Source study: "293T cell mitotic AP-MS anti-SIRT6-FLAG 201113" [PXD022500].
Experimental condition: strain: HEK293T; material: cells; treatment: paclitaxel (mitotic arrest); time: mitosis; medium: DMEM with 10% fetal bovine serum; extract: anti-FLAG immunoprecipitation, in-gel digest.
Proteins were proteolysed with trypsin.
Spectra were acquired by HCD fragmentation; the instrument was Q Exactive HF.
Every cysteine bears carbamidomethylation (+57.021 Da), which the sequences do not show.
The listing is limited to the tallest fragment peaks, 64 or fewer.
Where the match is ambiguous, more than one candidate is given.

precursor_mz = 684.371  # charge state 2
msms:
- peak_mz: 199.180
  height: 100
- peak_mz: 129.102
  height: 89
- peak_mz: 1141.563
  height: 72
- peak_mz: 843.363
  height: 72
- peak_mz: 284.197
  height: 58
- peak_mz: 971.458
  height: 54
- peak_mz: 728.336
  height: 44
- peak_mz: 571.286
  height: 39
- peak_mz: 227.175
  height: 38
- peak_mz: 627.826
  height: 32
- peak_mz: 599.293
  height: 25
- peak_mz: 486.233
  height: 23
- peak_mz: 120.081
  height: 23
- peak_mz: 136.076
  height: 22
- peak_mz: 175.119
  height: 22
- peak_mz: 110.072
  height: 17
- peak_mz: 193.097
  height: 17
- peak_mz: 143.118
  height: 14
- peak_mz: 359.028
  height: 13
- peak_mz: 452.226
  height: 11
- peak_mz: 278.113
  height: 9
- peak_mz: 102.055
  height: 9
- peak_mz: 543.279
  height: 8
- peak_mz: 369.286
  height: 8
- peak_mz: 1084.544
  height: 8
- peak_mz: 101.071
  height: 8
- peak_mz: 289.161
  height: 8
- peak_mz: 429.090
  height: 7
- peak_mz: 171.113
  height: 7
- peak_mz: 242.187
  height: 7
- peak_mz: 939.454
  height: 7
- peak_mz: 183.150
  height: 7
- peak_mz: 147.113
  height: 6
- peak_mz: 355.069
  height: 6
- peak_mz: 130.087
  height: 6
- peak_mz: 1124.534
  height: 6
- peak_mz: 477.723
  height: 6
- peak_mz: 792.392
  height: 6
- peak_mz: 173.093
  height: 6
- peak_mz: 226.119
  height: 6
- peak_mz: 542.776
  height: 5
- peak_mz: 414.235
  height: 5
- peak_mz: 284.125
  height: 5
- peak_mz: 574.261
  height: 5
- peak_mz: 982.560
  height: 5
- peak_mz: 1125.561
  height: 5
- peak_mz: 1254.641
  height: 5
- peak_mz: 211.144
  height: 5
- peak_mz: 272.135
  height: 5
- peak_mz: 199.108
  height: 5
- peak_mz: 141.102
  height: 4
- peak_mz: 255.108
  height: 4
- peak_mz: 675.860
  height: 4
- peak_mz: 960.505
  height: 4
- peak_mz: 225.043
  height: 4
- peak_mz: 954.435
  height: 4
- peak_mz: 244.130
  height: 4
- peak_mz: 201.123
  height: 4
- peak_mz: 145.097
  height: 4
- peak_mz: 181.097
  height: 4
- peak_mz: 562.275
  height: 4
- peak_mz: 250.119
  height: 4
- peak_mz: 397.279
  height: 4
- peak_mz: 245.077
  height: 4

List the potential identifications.
IIGLKDEFYNR
Conf.: secure

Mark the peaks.
102.055 E immonium
120.081 F immonium
136.076 Y immonium
143.118 int(IG-CO)
171.113 int(IG)
175.119 y1
199.180 a2
227.175 b2
242.187 int(LK)
244.130 int(KD)
245.077 int(DE)
250.119 int(YN-CO)
272.135 y2-NH3
278.113 int(YN)
284.197 b3
289.161 y2
369.286 a4
397.279 b4
414.235 int(GLKD)
452.226 y3
477.723 y7-NH3++
486.233 y7++
542.776 y8++
562.275 y9-H2O++
571.286 y9++
599.293 y4
627.826 y10++
675.860 prec-NH3++
728.336 y5
843.363 y6
954.435 y7-NH3
971.458 y7
1084.544 y8
1124.534 y9-NH3
1141.563 y9
1254.641 y10

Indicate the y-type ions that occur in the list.
y1, y2, y3, y4, y5, y6, y7, y8, y9 and y10.